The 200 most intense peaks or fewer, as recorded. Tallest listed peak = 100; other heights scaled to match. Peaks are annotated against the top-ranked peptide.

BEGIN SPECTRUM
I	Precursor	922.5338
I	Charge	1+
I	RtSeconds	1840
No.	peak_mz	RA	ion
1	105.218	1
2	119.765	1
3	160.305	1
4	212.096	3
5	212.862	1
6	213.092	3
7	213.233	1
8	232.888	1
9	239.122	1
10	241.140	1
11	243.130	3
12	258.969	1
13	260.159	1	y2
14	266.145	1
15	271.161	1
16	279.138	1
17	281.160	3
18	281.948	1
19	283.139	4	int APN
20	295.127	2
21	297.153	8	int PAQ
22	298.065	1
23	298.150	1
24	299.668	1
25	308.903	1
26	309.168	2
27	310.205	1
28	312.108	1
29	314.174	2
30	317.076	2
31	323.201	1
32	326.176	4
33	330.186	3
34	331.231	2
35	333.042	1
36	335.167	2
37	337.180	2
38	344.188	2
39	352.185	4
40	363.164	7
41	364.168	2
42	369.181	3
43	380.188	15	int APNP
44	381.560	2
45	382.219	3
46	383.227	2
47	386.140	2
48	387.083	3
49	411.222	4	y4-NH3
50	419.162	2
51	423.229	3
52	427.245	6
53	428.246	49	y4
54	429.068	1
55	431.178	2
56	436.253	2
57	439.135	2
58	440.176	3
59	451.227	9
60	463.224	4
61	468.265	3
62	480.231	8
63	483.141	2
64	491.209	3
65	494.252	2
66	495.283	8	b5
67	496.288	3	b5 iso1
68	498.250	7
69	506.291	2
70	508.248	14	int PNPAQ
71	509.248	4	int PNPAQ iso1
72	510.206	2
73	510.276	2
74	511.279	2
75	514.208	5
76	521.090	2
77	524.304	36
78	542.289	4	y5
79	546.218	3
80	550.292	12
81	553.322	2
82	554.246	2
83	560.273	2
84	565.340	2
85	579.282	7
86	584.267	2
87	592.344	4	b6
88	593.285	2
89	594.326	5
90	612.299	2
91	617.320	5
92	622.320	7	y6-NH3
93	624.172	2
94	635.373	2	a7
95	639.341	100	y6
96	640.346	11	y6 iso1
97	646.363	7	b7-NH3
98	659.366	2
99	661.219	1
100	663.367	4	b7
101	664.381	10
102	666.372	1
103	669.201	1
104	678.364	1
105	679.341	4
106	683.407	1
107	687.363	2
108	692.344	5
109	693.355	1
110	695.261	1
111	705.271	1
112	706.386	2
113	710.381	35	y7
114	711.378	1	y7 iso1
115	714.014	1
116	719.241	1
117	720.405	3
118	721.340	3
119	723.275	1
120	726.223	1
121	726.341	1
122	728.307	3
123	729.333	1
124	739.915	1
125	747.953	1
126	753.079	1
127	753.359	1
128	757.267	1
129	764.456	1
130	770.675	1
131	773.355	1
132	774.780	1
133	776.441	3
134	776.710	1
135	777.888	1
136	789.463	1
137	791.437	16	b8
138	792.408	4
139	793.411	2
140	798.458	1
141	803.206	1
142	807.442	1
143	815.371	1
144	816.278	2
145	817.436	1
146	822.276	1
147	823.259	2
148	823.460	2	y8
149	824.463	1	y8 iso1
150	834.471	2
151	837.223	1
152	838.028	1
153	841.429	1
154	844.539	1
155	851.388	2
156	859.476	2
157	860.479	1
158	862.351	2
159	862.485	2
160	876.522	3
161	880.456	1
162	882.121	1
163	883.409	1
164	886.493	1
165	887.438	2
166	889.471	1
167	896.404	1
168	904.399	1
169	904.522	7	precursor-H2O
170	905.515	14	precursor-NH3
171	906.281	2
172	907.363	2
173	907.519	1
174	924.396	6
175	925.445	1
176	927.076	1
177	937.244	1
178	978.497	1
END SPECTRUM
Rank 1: VIAPNPAQL
Confidence in the match: 0.85
Other possibilities: LGLPNPALQ (0.15)
Mods: none
Elemental formula: C42H71N11O12
Monoisotopic mass: 921.5284 Da
Intensity explained: 49%
Bonds covered: 8 of 8
Protein: Transcriptional repressor p66-beta (GATAD2B, Q8WXI9)
Protein positions: 265-273
Species: Homo sapiens

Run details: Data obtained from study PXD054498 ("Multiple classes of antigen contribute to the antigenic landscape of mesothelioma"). Biological source: Homo sapiens. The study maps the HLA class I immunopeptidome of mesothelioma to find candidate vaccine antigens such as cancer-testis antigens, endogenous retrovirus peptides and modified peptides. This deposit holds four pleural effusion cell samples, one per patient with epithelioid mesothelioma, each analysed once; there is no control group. Recorded for this sample: material: pleural effusion cells; clinical group: epithelioid malignant pleural mesothelioma; extract: HLA class I peptides (W6/32 immunoprecipitation). The peptides were not produced by a protease digestion step. Instrument used: Bruker Daltonics timsTOF series.